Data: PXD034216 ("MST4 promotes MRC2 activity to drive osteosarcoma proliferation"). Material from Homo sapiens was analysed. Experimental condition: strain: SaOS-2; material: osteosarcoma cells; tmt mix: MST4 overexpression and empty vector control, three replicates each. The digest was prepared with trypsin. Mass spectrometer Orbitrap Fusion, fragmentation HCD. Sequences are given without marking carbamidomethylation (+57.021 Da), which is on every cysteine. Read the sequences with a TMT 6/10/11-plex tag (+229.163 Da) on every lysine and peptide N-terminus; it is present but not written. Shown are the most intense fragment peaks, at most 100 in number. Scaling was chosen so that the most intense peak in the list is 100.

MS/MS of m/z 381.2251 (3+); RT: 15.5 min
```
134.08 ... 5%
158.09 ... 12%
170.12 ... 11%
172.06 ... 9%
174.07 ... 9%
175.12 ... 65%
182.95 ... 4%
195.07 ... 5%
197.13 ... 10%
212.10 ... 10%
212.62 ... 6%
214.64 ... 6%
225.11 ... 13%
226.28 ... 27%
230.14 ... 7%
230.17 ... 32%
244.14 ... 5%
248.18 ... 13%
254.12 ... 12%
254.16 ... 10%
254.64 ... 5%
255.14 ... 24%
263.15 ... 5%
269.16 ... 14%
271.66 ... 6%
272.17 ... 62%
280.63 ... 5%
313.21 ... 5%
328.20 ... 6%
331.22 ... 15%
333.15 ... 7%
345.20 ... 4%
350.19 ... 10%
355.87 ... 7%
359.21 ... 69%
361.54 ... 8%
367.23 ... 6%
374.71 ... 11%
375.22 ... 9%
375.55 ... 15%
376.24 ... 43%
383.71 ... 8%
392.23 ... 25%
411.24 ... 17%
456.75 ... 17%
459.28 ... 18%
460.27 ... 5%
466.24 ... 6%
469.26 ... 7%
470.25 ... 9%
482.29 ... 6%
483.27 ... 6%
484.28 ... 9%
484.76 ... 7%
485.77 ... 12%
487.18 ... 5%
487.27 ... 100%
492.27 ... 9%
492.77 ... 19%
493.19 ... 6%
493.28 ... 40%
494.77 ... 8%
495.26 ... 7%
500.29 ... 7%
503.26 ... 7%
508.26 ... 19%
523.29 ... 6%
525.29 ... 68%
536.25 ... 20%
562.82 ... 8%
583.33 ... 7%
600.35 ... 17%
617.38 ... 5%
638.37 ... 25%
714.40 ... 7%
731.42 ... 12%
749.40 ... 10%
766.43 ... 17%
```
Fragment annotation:
- y(1), 175.12
- y(2), 272.17
- y(3)++, 214.64
- y(4)++, 271.66
- y(5)++, 328.20
- y(6)++, 392.23
- b(1), 359.21
- b(2), 487.27
- b(3), 600.35
- b(4), 714.40
- b(6)++, 484.28
- y(1)-NH3, 158.09
- y(2)-H2O, 254.16
- y(2)-NH3, 255.14
- y(3)-NH3, 411.24
- y(4)-NH3, 525.29
- y(4)-NH3++, 263.15
- y(5)-NH3, 638.37
- y(6)-NH3, 766.43
- y(6)-NH3++, 383.71
- b(2)-H2O, 469.26
- b(3)-NH3, 583.33
- a(1), 331.22
- a(2), 459.28
- prec-H2O+++, 375.22
- prec-NH3+++, 375.55
- intact tag, 230.17
Proposed peptides: {"EQLNRPR": "confident"}
Modifications: only the fixed ones
Intensity explained: 56%
Cleavages seen: 6 of 6
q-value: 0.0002
Source protein: Small ribosomal subunit protein mS34 (MRPS34, P82930)
Species: Homo sapiens
Neutral mass: 1140.653 Da
Residues whose order the peaks leave open: none